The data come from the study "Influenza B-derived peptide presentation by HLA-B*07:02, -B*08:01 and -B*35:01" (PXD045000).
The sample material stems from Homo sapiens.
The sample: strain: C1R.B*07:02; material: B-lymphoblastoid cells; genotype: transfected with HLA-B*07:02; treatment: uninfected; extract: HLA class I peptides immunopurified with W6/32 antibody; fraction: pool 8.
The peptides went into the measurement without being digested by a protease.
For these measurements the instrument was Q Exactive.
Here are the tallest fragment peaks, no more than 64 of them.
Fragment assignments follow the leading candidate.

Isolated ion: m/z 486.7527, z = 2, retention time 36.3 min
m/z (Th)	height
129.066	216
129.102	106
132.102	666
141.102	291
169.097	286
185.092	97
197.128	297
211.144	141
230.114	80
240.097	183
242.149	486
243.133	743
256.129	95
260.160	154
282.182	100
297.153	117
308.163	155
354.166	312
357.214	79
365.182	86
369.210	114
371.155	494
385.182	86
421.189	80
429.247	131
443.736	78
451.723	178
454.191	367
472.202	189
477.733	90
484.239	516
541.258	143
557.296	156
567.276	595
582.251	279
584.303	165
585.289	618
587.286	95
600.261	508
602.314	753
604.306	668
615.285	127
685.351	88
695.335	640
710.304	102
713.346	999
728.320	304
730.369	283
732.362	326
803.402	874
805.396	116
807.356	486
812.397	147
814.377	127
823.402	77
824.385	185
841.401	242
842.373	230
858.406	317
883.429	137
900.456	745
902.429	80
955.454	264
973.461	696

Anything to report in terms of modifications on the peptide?
The answer is no.

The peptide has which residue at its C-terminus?
Leucine or isoleucine, L/I.

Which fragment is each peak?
[(713.35, "b7"), (243.13, "y2-NH3"), (132.10, "y1"), (695.34, "b7-H2O"), (585.29, "b6"), (567.28, "b6-H2O"), (484.24, "b5"), (600.26, "int(PASDTQ)"), (371.16, "int(PASD)"), (242.15, "y2-H2O"), (841.40, "b8"), (472.20, "int(PASDT)"), (824.39, "b8-NH3"), (557.30, "a6"), (260.16, "y2"), (211.14, "b2"), (369.21, "b4"), (282.18, "b3"), (256.13, "int(PAS)"), (685.35, "a7"), (823.40, "b8-H2O")]

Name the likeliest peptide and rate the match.
IPASDTQQL
Posterior probability: 98%
Alternative assignments: -

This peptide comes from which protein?
Regulator of G-protein signaling 14 (RGS14, O43566), residues 106 to 114.

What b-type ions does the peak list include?
b2, b3, b4, b5, b6, b7 and b8.